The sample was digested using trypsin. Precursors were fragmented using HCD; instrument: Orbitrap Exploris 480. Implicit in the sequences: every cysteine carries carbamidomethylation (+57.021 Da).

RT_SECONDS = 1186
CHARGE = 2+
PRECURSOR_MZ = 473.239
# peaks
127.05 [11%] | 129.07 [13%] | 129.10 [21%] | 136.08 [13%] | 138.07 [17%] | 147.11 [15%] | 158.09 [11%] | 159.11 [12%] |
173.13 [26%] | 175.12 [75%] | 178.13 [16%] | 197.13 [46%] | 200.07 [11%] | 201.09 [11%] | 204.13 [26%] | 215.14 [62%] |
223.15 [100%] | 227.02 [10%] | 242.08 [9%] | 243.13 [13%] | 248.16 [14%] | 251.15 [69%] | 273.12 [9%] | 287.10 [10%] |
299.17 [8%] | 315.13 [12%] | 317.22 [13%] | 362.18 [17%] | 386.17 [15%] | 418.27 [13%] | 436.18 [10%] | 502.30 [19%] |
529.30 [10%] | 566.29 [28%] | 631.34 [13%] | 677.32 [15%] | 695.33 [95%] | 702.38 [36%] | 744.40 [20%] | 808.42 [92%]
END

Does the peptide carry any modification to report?
No, there is none to report.

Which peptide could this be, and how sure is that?
HLELYDR, probability 90%

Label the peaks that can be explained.
175.12: y1 +R; 566.29: y4 +LYD; 695.33: y5 +E; 808.42: y6 +L; 251.15: b2 +HL; 158.09: y1-NH3; 273.12: y2-NH3; 436.18: y3-NH3; 677.32: y5-H2O; 362.18: b3-H2O; 223.15: a2; 136.08: imm. Y
Another precursor seems to contribute: EIAENALGK/2 at m/z 472.76, with 147.11: y1; 204.13: y2; 243.13: b2; 317.22: y3; 502.30: y5; 631.34: y6; 702.38: y7